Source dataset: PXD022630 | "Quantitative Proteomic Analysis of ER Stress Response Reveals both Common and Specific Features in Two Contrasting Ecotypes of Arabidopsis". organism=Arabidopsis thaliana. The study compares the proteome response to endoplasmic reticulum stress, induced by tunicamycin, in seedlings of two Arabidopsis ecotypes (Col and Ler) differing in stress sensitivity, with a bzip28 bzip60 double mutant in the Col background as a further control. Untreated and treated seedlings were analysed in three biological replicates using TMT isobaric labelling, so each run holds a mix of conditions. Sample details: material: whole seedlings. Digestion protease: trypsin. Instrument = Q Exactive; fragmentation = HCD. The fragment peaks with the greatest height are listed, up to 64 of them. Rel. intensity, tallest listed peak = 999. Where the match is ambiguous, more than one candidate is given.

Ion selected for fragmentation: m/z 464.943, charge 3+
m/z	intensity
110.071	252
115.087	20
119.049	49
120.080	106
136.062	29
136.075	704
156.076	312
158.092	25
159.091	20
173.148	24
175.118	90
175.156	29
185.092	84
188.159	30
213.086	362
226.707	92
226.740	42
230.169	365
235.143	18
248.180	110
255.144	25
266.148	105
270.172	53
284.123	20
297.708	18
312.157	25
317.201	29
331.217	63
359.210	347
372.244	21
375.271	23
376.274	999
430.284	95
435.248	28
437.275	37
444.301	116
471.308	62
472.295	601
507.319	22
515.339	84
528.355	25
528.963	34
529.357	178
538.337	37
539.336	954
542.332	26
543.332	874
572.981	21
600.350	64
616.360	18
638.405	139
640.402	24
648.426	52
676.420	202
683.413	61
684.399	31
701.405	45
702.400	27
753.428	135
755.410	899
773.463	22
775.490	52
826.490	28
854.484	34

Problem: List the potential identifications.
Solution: (+229.16)-ELAPDVYK(+229.16) (0.99)

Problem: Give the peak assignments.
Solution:
376.27 y1 +K(+229.16)
539.34 y2 +Y
270.17 y2^2
638.41 y3 +V
753.43 y4 +D
359.21 b1 +(+229.16)-E
472.30 b2 +L
543.33 b3 +A
755.41 b5 +PD
854.48 b6 +V
331.22 a1
444.30 a2
515.34 a3
826.49 a6
185.09 internal-PD-CO
213.09 internal-PD
284.12 internal-APD
312.16 internal-PDV
136.08 immonium Y
230.17 cleaved tag